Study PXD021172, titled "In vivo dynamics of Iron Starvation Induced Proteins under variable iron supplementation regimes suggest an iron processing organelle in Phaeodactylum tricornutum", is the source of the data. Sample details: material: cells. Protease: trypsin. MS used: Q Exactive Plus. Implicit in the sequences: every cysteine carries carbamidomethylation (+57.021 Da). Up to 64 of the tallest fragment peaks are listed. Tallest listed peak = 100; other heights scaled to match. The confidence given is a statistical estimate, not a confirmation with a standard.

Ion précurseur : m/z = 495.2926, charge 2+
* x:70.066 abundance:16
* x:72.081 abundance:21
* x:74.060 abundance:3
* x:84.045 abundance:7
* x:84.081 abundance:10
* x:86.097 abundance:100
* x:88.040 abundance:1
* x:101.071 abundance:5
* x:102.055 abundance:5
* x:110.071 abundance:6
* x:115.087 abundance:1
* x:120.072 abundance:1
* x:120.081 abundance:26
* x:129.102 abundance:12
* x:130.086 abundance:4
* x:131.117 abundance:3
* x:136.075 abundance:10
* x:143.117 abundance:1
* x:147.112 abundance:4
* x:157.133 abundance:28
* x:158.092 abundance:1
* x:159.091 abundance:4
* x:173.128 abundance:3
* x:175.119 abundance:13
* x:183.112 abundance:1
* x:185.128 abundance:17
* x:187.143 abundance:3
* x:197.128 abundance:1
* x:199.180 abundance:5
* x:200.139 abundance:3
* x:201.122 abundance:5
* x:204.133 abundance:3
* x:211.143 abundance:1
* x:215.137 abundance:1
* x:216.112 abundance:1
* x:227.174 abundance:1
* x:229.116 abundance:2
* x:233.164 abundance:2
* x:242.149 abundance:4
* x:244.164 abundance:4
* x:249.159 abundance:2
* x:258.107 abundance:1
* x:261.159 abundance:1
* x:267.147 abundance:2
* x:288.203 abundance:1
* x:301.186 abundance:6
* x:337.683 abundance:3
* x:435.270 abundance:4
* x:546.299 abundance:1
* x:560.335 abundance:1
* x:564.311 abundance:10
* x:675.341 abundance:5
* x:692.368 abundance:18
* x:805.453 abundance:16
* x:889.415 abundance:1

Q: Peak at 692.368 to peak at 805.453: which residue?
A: The spacing comes out at 113.085. That corresponds to leucine or isoleucine (L/I), residue mass 113.084.

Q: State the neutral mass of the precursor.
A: It is 988.571 Da, since (m/z − 1.00728) × 2 gives that value.

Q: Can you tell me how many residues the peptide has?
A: 8 residues.

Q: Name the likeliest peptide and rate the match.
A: ALLQEFLR
Reliability: almost certain

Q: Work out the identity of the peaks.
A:
84.045  E-H2O immonium
86.097  L/I immonium
101.071  Q immonium
102.055  E immonium
120.081  F immonium
157.133  a2
158.092  y1-NH3
175.119  y1
185.128  b2
199.180  internal LL-CO
227.174  internal LL
233.164  internal FL-CO
242.149  internal LQ
258.107  internal QE
261.159  internal FL
288.203  y2
337.683  y5-H2O++
435.270  y3
546.299  y4-H2O
564.311  y4
675.341  y5-NH3
692.368  y5
805.453  y6

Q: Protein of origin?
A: Uncharacterized protein (PTTT1_LOCUS46393, A0A8J9TLE5), residues 206 to 213.